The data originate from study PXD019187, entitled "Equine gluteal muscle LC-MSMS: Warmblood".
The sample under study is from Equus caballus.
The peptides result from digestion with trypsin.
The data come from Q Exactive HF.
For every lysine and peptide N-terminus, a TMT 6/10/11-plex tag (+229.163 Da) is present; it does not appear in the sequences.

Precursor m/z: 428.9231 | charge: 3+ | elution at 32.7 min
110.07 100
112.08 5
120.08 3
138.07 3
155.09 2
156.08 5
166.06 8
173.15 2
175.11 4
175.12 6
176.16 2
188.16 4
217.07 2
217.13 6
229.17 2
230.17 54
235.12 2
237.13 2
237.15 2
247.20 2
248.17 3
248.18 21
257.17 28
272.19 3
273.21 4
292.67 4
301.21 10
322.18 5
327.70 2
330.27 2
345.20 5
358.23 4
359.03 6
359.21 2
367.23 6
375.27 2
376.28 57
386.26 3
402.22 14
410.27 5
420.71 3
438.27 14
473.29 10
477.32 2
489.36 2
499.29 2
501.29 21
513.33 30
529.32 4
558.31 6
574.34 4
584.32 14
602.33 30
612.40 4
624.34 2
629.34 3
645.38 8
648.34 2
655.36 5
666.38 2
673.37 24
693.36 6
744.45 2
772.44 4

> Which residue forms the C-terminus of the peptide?
It is lysine (K).

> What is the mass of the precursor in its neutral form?
The expression (m/z − 1.00728) × 3 evaluates to 1283.747 Da.

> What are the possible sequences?
DGVTAVHK, probability 99%

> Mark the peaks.
110.07 = imm H; 230.17 = cleaved tag; 237.13 = int VH; 257.17 = y2^2; 345.20 = b1; 376.28 = y1; 402.22 = b2; 473.29 = a3; 501.29 = b3; 513.33 = y2; 574.34 = a4; 584.32 = b4-H2O; 602.33 = b4; 612.40 = y3; 645.38 = a5; 655.36 = b5-H2O; 673.37 = b5; 744.45 = a6; 772.44 = b6

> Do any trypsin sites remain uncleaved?
No site was missed.

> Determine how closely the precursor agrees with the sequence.
The m/z calculates to 428.9274, so the error is -10.0 ppm.

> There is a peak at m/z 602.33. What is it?
That peak, m/z 602.33, is b4: the first 4 residues (DGVT), charge 1+.